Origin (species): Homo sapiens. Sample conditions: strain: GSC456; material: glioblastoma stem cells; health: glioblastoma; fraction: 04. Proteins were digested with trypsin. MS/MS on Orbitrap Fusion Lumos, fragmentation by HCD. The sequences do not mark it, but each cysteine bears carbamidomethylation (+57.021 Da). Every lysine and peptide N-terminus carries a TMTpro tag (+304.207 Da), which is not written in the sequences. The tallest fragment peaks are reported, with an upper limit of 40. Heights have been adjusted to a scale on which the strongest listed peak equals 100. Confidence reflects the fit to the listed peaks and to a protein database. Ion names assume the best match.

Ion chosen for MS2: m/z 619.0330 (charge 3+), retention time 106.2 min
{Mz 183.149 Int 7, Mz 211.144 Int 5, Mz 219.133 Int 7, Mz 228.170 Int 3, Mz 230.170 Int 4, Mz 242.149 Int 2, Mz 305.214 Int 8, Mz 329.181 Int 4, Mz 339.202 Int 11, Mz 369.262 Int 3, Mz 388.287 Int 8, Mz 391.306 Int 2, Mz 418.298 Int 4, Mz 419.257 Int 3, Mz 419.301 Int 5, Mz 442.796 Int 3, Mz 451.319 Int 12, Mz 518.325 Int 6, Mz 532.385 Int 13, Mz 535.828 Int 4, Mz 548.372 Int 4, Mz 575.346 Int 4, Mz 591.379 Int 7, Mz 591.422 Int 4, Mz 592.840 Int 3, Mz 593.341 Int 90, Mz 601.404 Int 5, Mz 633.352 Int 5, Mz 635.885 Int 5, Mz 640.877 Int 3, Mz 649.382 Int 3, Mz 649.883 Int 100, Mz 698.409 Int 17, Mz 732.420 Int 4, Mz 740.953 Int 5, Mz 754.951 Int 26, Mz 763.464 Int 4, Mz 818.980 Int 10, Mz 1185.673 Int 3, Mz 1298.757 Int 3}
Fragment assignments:
649.883,b6++
593.341,b5++
754.951,b8++
698.409,b7++
339.202,PIQ internal
818.980,b9++
305.214,whole tag
183.149,LP-CO internal
219.133,y2
211.144,LP internal
535.828,b4++
329.181,y3-H2O
1298.757,b6
442.796,b2++
640.877,b6-H2O++
369.262,b1++
1185.673,b5
242.149,IQ internal
Possible sequences:
#1 KFGEDLPIQLS (99%)
PTMs: only the fixed ones; Explained intensity: 73%; Backbone bonds with an ion: 8 of 10; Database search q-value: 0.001; Protein: Exonuclease 3'-5' domain-containing protein 2 (EXD2, Q9NVH0); Position in protein: 611-621; Protein's organism: Homo sapiens; Neutral mass: 1854.077 Da